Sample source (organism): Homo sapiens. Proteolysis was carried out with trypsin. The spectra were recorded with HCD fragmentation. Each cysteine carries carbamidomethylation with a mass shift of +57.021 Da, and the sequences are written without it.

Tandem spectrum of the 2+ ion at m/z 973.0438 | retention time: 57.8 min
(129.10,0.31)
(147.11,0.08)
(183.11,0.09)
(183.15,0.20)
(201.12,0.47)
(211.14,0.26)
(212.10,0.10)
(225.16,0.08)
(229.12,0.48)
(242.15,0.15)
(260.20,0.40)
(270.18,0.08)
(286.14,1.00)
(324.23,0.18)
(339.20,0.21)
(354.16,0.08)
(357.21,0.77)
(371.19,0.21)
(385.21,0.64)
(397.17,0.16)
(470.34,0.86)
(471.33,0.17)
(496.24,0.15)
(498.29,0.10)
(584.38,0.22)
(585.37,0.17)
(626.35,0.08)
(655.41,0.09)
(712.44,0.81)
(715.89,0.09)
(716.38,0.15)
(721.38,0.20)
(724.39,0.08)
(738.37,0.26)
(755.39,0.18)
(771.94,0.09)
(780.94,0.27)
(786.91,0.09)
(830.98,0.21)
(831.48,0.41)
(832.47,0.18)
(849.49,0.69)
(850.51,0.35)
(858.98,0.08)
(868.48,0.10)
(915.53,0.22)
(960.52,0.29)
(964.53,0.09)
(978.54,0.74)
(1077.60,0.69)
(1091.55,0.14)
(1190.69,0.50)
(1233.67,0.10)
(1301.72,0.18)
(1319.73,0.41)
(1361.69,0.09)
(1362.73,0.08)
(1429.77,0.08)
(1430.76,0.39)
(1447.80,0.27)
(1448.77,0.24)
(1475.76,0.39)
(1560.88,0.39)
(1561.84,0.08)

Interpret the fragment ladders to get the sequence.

In neutral form, the 2+ precursor at m/z 973.0438 has a mass of 1944.073 Da.

We read the y series from the C-terminus, starting from water plus a proton (19.018):
y1 147.11: +128.09 = K
y2 260.20: +113.09 = L/I
y4 470.34: +210.14 = possibly L/I + P (order not shown)
y5 584.38: +114.04 = N
y6 655.41: +71.03 = A
y7 712.44: +57.03 = G
y8 849.49: +137.05 = H
y9 978.54: +129.05 = E
y10 1077.60: +99.06 = V
y11 1190.69: +113.09 = L/I
y12 1319.73: +129.04 = E
y13 1447.80: +128.07 = Q
y14 1560.88: +113.08 = L/I
The last y ion falls 384.20 short of MH+, which corresponds to a stretch of undetermined residues

b series, N-terminal residue first, counted from a proton (1.007):
b2 229.12: +228.11 = possibly D + L/I, or E + V, or M + P (order not shown)
b3 286.14: +57.02 = G
b4 385.21: +99.07 = V
b5 498.29: +113.08 = L/I
b6 626.35: +128.06 = Q
b7 755.39: +129.04 = E
b8 868.48: +113.09 = L/I
b? 1233.67: +365.19 = a stretch of undetermined residues
b? 1475.76: +242.09 = possibly N + Q (order not shown)

So far the sequence reads [gap 228.11]GVLQELVEHGAN[gap 210.14]LK, with masses in place of the unread parts. L = Leu or Ile.

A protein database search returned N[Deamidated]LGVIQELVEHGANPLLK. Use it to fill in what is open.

The gap of 228.11 is N[Deamidated]L, calculated 228.111.
The gap of 210.14 is PL, calculated 210.137.
Whole peptide: calculated 1944.068 Da, measured 1944.073.

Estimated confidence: confident
Peaks accounted for: b3 = 286.14; y4 = 470.34; y7 = 712.44; a4 = 357.21; y9 = 978.54; y8 = 849.49; y10 = 1077.60; b4 = 385.21; y11 = 1190.69; b2 = 229.12; a2 = 201.12; y12 = 1319.73; y2 = 260.20; y13-17 = 1430.76; b14 = 1475.76; y14 = 1560.88; y1-18 = 129.10; y9-18 = 960.52; y13 = 1447.80; y14(2+) = 780.94; internal-PL = 211.14; b14(2+) = 738.37; y17(2+) = 915.53; y5 = 584.38; internal-IQE = 371.19; internal-PL-28 = 183.15; b7 = 755.39; internal-PLL = 324.23; y12-18 = 1301.72; y8-17 = 832.47; internal-IQ = 242.15; b11 = 1233.67; b5 = 498.29; b8 = 868.48; internal-NP = 212.10; b13 = 1361.69; y6 = 655.41; precursor-17(2+) = 964.53; y14-18(2+) = 771.94; b15(2+) = 786.91; y13-17(2+) = 715.89; y13-18 = 1429.77; b6 = 626.35; y13(2+) = 724.39; internal-LGV = 270.18; y1 = 147.11; y16(2+) = 858.98